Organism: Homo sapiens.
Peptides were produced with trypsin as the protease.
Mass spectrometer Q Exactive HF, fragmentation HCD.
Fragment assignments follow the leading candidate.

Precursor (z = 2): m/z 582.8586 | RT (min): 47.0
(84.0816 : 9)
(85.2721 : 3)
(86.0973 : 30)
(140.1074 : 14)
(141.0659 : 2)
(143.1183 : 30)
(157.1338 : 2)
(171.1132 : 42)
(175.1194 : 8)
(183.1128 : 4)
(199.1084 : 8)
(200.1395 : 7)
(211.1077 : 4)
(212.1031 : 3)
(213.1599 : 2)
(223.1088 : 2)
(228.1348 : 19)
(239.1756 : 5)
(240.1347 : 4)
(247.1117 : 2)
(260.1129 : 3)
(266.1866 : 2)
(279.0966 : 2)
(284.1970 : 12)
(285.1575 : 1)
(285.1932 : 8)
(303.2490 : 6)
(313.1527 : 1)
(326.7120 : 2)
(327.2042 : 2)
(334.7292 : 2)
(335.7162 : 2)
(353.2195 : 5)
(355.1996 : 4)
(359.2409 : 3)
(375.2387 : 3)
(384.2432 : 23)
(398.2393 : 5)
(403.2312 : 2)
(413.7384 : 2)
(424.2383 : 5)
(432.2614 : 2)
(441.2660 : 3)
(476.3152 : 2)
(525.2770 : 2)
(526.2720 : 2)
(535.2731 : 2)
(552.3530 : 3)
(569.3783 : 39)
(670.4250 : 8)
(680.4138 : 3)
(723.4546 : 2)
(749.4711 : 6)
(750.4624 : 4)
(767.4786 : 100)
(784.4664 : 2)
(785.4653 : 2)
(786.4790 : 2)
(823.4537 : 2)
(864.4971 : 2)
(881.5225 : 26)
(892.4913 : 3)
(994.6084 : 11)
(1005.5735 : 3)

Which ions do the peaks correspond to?
175.1194 → y1 +R
359.2409 → y2 +K[+56.0262]
569.3783 → y4 +PI
670.4250 → y5 +T
335.7162 → y5 2+
767.4786 → y6 +P
384.2432 → y6 2+
881.5225 → y7 +N
441.2660 → y7 2+
994.6084 → y8 +L
171.1132 → b2 +AV
284.1970 → b3 +L
398.2393 → b4 +N
552.3530 → y4-NH3
326.7120 → y5-H2O 2+
327.2042 → y5-NH3 2+
749.4711 → y6-H2O
375.2387 → y6-H2O 2+
864.4971 → y7-NH3
432.2614 → y7-H2O 2+
266.1866 → b3-H2O
143.1183 → a2
199.1084 → int PT
200.1395 → int LN-CO
212.1031 → int NP
213.1599 → int VL
228.1348 → int LN
313.1527 → int NPT
86.0973 → Imm-L/I

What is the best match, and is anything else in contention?
AVLNPTPIK[+56.0262]R (prob. 90%)

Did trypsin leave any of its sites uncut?
No, none.

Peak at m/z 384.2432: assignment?
m/z 384.2432 = y6 2+; the last 6 residues (PTPIKR), charge 2+.